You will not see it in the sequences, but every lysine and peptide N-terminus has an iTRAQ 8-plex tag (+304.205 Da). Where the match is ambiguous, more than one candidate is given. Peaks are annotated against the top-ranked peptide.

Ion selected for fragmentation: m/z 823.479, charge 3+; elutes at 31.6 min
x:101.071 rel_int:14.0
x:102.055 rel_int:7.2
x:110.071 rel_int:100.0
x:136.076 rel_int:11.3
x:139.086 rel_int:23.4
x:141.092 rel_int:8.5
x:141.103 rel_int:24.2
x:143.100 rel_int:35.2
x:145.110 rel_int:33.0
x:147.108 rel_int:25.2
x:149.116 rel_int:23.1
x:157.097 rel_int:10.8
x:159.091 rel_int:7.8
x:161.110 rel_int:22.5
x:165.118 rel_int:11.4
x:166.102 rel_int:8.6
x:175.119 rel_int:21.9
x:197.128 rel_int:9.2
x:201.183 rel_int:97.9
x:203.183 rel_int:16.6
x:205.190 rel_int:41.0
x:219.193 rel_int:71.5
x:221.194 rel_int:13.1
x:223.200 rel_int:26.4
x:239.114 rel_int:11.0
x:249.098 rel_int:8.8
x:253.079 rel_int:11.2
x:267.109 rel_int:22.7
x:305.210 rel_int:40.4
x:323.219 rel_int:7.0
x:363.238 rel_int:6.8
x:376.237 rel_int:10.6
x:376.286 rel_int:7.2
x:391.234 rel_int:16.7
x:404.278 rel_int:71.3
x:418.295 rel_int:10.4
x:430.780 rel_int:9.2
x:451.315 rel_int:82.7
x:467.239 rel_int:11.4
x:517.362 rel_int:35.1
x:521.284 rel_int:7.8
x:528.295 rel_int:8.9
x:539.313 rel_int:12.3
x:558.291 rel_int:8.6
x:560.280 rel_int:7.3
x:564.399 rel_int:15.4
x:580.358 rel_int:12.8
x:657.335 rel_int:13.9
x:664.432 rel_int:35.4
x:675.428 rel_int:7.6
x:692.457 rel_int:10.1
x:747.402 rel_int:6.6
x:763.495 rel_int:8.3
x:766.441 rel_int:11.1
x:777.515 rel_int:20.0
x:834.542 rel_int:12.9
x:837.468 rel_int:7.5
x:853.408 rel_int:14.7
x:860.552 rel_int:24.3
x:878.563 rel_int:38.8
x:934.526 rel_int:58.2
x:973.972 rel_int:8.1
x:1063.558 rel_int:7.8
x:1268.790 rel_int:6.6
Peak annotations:
110.071 immonium H
451.315 y1
404.278 b1
934.526 y5
305.210 whole tag
878.563 b5
664.432 b3
517.362 b2
860.552 b5-H2O
777.515 b4
391.234 PPPV internal
657.335 PPPVHE internal
580.358 y2
766.441 y3
159.091 immonium W
1063.558 y6
837.468 y4
560.280 PPVHE internal
102.055 immonium E
376.286 a1
747.402 y10 2+
1268.790 b9
Leading candidate: VIFITPPPVHEPAWEK [99%]
Modified residues: only the fixed ones
Backbone bonds with an ion: 13 of 15
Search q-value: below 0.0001
Order not fixed by the main ion series: P7-V9

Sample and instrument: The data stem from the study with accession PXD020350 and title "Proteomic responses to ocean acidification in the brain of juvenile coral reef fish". The sample material stems from Acanthochromis polyacanthus. The study examines how elevated CO2 (short-term, long-term developmental and inter-generational exposure) affects the brain proteome of 5-week-old juvenile spiny damselfish whose parents were either behaviourally sensitive or tolerant to elevated CO2. Pools of three brains per treatment and parental phenotype were labelled with iTRAQ 8-plex, giving two experiments (two family lines) each mixing four CO2 treatments for two parental phenotypes. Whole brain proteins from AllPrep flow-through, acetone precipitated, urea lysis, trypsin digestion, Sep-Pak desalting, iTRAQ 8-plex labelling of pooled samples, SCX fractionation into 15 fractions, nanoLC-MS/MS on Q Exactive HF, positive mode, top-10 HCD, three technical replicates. Recorded for this sample: material: whole brain; time: juvenile, 5 weeks old; extract: protein, tryptic peptides, SCX fractionated; mixed channels: control and elevated CO2 (short-term, long-term, inter-generational) for sensitive and tolerant parental phenotypes. The enzyme used for digestion was trypsin. MS used: Q Exactive HF.